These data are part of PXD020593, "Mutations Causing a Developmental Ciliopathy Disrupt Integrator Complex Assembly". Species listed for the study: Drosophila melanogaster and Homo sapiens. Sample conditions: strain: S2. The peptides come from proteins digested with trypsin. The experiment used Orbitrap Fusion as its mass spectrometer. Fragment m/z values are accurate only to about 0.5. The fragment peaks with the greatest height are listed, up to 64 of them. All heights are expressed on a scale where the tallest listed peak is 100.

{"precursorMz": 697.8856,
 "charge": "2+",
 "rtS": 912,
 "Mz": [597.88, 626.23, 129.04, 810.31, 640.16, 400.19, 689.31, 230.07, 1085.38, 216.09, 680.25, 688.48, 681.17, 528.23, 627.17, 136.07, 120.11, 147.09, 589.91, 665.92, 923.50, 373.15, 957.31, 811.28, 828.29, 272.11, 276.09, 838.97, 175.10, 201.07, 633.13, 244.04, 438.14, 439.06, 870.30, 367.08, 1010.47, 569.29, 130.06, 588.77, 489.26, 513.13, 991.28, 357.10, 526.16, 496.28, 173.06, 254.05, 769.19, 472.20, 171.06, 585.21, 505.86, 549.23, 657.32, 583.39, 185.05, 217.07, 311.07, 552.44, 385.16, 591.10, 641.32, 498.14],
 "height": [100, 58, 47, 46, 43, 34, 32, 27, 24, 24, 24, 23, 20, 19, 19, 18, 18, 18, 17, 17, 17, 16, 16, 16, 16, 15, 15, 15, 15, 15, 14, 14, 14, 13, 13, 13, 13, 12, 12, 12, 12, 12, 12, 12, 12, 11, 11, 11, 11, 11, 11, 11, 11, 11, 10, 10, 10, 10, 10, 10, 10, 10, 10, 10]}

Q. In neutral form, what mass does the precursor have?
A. By the relation M = (m/z − 1.00728) × 2, M is 1393.757 Da.

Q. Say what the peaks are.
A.
175.10: y1
272.11: y2
400.19: y3
626.23: y5
810.31: y7
923.50: y8
1010.47: y9
505.86: y9 2+
549.23: y10 2+
597.88: y11 2+
201.07: b2
385.16: b4
472.20: b5
585.21: b6
769.19: b8
254.05: y2-H2O
367.08: b4-H2O
173.06: a2
357.10: a4
680.25: b7-H2O or y6-NH3
627.17: y5 M+1
811.28: y7 M+1

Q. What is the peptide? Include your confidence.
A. EAPSSLLAPEKPR
Probability correct: 99%

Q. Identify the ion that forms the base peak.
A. m/z 597.88 is y11 2+: the last 11 residues (PSSLLAPEKPR), charge 2+.

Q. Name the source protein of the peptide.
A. Splicing factor 3A subunit 2 (Sf3a2, Q9VU15, Drosophila melanogaster), residues 92 to 104.

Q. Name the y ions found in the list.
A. y1, y2, y3, y5, y7, y8, y9, y10 and y11.